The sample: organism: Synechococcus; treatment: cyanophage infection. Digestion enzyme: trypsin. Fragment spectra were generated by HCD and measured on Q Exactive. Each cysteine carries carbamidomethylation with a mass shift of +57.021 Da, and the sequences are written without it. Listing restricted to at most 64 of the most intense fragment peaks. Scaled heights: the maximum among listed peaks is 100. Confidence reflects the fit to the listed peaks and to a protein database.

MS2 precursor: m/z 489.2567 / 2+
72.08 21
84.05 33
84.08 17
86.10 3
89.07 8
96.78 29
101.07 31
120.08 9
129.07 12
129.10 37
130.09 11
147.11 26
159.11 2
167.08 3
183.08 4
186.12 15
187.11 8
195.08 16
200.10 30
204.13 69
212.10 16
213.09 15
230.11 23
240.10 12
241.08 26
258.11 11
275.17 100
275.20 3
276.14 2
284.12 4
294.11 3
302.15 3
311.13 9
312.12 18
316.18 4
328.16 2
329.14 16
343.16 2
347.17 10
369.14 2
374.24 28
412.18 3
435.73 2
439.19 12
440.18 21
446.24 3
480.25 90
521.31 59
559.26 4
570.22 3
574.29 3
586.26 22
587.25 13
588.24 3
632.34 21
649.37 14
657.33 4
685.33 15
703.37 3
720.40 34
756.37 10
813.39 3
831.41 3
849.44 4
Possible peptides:
- QEAQFVAGK | 99%
Elemental formula: C43H68N12O14; Calculated monoisotopic mass: 976.4978 Da; Error: +1.1 ppm; Explained intensity: 85%
Ions assigned: 72.08 (Imm-V) | 84.05 (Imm-E-H2O) | 84.08 (Imm-K-NH3) | 101.07 (a1+) | 120.08 (Imm-F) | 129.07 (internal-AG) | 129.10 (y1-H2O+) | 130.09 (y1-NH3+) | 147.11 (y1+) | 186.12 (y2-H2O+) | 187.11 (y2-NH3+) | 200.10 (internal-AQ) | 204.13 (y2+) | 230.11 (a2+) | 240.10 (b2-H2O+) | 241.08 (b2-NH3+) | 258.11 (b2+) | 275.17 (y3+) | 311.13 (b3-H2O+) | 312.12 (b3-NH3+) | 329.14 (b3+) | 347.17 (internal-AQF) | 374.24 (y4+) | 439.19 (b4-H2O+) | 440.18 (b4-NH3+) | 446.24 (internal-AQFV) | 480.25 (precursor-H2O++) | 521.31 (y5+) | 586.26 (b5-H2O+) | 632.34 (y6-NH3+) | 649.37 (y6+) | 685.33 (b6-H2O+) | 703.37 (y7-NH3+) | 720.40 (y7+) | 756.37 (b7-H2O+) | 813.39 (b8-H2O+) | 849.44 (y8+)